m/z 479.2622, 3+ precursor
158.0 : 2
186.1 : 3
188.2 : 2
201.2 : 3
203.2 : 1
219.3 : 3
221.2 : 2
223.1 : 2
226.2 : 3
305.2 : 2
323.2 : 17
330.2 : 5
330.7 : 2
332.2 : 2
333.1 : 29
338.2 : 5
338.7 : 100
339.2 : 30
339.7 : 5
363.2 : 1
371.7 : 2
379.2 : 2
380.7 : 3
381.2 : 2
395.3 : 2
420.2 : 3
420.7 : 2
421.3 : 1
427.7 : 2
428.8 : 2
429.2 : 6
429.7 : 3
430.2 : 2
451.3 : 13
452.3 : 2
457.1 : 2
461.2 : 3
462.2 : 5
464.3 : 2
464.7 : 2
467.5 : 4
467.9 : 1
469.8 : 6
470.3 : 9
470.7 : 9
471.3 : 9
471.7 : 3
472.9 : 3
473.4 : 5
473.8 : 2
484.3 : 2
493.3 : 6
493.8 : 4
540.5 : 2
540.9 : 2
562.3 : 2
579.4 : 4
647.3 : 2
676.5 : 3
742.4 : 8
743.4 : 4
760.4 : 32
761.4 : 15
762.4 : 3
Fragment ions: y1+ 451.3, y2+ 579.4, y3+ 676.5, y3++ 338.7, y6++ 467.5, b7+ 760.4, b7++ 380.7, b8++ 429.2, b9++ 493.3, b7-H2O+ 742.4, y1+ 13C 452.3, b7-H2O+ 13C 743.4, b7+ 13C 761.4
Call: TTHYGSLPQK(+304.21) - very high
Molecular formula: C57[13C]7H102N17[15N]O19
Monoisotopic mass: 1434.7774 Da
Matched intensity: 48%
Backbone bonds with an ion: 4 of 9
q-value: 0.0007
Species: Mus musculus

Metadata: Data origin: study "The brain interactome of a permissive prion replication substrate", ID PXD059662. In terms of species, the sample is from Mus musculus. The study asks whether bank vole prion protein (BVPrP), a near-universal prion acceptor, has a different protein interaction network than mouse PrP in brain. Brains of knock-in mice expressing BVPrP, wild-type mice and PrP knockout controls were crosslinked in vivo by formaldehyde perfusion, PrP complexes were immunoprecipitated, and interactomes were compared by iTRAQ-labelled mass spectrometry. Sample conditions: material: brain; treatment: in vivo formaldehyde crosslinking (transcardiac perfusion); extract: anti-PrP immunoprecipitation eluate (HuM-D18 Fab), tryptic peptides. Enzyme: trypsin. Instrument: Orbitrap Fusion, CID. Expect fragment mass errors of up to 0.5 m/z.